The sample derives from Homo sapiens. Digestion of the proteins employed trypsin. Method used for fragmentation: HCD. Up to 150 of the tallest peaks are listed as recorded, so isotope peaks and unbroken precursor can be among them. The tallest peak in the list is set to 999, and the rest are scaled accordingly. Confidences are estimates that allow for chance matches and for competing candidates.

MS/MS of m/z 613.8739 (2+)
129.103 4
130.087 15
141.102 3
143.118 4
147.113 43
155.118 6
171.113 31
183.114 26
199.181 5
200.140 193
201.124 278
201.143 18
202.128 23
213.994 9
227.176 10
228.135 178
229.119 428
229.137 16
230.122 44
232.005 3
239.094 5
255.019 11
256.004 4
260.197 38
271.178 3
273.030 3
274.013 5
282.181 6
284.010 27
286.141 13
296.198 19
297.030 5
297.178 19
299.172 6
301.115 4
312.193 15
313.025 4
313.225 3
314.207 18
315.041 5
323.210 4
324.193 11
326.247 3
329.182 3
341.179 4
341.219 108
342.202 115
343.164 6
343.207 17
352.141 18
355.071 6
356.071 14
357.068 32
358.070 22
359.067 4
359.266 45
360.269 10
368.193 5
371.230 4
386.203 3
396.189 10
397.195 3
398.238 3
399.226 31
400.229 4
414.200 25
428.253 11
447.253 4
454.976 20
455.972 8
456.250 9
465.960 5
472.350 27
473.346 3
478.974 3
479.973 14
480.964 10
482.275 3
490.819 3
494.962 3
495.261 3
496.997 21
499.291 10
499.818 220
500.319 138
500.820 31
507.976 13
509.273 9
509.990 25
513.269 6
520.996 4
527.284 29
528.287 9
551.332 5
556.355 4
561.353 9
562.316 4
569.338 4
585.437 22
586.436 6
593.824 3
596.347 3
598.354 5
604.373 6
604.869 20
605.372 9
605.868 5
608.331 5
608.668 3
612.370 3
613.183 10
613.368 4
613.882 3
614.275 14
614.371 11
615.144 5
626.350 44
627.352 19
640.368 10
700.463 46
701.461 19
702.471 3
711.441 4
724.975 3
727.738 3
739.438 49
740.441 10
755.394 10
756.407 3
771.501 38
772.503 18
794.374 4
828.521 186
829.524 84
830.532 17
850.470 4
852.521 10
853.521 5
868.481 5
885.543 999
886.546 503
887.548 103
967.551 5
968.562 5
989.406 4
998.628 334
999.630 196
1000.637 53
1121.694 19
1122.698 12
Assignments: 147.113 -> y1 +K | 260.197 -> y2 +I | 359.266 -> y3 +V | 472.350 -> y4 +I | 585.437 -> y5 +I | 700.463 -> y6 +D | 771.501 -> y7 +A | 828.521 -> y8 +G | 885.543 -> y9 +G | 998.628 -> y10 +I | 499.818 -> y10(2+) | 556.355 -> y11(2+) +L | 229.119 -> b2 +N(deam)L | 342.202 -> b3 +I | 399.226 -> b4 +G | 456.250 -> b5 +G | 527.284 -> b6 +A | 755.394 -> b8 +DI | 868.481 -> b9 +I | 967.551 -> b10 +V | 129.103 -> y1-18 | 130.087 -> y1-17 | 324.193 -> b3-18 | 509.273 -> b6-18 | 850.470 -> b9-18 | 201.124 -> a2 | 314.207 -> a3 | 371.230 -> a4 | 428.253 -> a5 | 499.291 -> a6 | 604.869 -> prec-18(2+) | 143.118 -> int. IG-28 | 171.113 -> int. IG | 199.181 -> int. LI-28 | 227.176 -> int. LI | 228.135 -> int. IGG | 299.172 -> int. IGGA | 301.115 -> int. GGAD | 326.247 -> int. IIV | 341.219 -> int. LIGG | 202.128 -> a2 isotope | 229.137 -> int. IGG isotope | 230.122 -> b2 isotope | 343.207 -> b3 isotope | 360.269 -> y3 isotope | 400.229 -> b4 isotope | 500.319 -> y10(2+) isotope | 500.820 -> y10(2+) 2nd isotope | 528.287 -> b6 isotope | 586.436 -> y5 isotope | 605.372 -> prec-18(2+) isotope | 605.868 -> prec-18(2+) 2nd isotope | 701.461 -> y6 isotope | 772.503 -> y7 isotope | 829.524 -> y8 isotope | 830.532 -> y8 2nd isotope | 886.546 -> y9 isotope | 887.548 -> y9 2nd isotope | 968.562 -> b10 isotope | 999.630 -> y10 isotope | 1000.637 -> y10 2nd isotope
Candidate: N(deam)LIGGADIIVIK
Posterior probability: 99%
Lower-ranked matches: none close
Elemental formula: C56H99N13O17
Error: +4.1 ppm
Protein match: Rho-related BTB domain-containing protein 3 (RHOBTB3, O94955)
Position in protein: 88-99
Stretches of unproven order: none